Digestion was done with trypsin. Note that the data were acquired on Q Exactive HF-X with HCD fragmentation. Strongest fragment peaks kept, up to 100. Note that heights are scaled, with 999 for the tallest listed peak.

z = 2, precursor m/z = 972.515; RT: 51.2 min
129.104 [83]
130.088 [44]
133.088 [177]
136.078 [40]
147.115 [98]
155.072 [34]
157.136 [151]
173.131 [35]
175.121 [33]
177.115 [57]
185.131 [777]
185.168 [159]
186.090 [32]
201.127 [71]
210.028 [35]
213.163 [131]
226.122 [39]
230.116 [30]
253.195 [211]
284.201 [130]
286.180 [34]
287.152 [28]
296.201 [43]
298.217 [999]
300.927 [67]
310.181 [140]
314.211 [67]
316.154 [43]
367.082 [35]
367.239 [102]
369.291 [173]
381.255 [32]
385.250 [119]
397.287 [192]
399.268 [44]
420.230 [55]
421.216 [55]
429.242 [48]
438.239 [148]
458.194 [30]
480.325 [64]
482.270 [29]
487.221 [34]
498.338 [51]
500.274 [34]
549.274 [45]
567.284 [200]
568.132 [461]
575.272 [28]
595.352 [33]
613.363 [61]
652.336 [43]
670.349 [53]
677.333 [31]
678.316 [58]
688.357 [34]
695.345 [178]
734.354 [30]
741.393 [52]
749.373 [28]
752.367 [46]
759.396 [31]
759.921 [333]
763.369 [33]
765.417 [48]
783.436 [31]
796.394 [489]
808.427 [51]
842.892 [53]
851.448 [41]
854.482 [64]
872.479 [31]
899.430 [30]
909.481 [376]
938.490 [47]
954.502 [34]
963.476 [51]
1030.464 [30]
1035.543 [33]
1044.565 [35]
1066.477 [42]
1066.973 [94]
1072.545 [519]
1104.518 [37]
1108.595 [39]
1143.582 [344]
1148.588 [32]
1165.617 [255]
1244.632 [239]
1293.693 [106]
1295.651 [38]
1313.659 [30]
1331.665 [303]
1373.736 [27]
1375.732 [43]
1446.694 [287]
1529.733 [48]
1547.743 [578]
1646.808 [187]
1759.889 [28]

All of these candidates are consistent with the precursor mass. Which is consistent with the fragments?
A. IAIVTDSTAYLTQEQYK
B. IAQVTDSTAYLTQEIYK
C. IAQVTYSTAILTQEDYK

(A)

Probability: 99%
Labelled peaks: y1+ (147.115) | y2+ (310.181) | y3+ (438.239) | y4+ (567.284) | y5+ (695.345) | y6+ (796.394) | y7+ (909.481) | y8+ (1072.545) | y9+ (1143.582) | y10+ (1244.632) | y11+ (1331.665) | y12+ (1446.694) | y13+ (1547.743) | y14+ (1646.808) | y15+ (1759.889) | b2+ (185.131) | b3+ (298.217) | b4+ (397.287) | b5+ (498.338) | b6+ (613.363) | b9+ (872.479) | b10+ (1035.543) | y1-H2O+ (129.104) | y1-NH3+ (130.088) | y3-H2O+ (420.230) | y3-NH3+ (421.216) | y4-H2O+ (549.274) | y5-H2O+ (677.333) | y5-NH3+ (678.316) | y11-H2O+ (1313.659) | y13-H2O+ (1529.733) | b5-H2O+ (480.325) | b6-H2O+ (595.352) | b8-H2O+ (783.436) | a2+ (157.136) | a4+ (369.291) | internal VT-CO (173.131) | internal IV-CO (185.168) | internal VT (201.127) | internal IV (213.163) | internal TQ (230.116) | internal AIV (284.201) | internal IVT-H2O (296.201) | internal IVT (314.211) | internal VTD (316.154) | internal AIVT (385.250) | internal IVTD (429.242) | internal TQEQ (487.221) | imm(Y) (136.078)